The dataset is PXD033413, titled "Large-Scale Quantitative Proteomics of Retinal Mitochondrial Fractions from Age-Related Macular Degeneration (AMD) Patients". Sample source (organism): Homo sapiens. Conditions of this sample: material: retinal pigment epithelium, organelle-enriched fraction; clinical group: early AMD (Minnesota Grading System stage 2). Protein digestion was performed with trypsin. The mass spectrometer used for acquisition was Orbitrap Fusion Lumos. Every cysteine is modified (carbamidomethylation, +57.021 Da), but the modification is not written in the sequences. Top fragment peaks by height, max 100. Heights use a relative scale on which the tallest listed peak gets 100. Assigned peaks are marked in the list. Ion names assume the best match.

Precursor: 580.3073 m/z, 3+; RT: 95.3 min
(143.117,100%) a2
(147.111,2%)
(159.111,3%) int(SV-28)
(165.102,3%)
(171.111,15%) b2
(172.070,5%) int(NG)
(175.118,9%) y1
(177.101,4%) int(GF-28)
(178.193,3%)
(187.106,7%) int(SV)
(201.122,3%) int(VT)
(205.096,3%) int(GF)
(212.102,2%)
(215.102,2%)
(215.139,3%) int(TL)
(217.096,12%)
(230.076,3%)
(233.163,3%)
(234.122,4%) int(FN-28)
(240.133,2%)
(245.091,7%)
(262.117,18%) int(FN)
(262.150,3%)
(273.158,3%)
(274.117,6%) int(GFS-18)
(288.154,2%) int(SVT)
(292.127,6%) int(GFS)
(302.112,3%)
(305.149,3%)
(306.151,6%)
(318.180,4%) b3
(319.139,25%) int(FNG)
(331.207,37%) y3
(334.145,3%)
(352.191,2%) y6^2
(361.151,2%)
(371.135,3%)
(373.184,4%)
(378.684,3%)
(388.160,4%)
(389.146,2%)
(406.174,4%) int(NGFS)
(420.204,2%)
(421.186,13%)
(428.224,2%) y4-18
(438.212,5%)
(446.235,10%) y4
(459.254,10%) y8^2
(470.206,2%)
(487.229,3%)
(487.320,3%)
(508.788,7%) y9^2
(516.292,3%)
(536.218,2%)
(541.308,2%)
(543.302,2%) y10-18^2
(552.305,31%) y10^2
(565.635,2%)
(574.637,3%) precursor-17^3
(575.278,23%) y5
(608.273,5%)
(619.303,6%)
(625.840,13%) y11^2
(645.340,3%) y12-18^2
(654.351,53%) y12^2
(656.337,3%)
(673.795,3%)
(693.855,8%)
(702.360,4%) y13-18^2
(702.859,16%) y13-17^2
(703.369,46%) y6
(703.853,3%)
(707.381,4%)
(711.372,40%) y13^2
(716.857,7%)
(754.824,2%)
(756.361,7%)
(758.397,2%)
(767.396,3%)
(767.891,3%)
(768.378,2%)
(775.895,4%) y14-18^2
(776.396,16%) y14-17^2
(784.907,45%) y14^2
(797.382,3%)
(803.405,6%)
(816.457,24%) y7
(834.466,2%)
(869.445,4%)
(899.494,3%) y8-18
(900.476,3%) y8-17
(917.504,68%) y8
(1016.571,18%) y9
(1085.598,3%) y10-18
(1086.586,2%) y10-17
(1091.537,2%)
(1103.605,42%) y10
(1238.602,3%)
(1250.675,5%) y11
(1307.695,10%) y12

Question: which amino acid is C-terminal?
The residue is arginine (R).

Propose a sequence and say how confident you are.
GIFNGFSVTLKEDGVR
P(correct): 0.99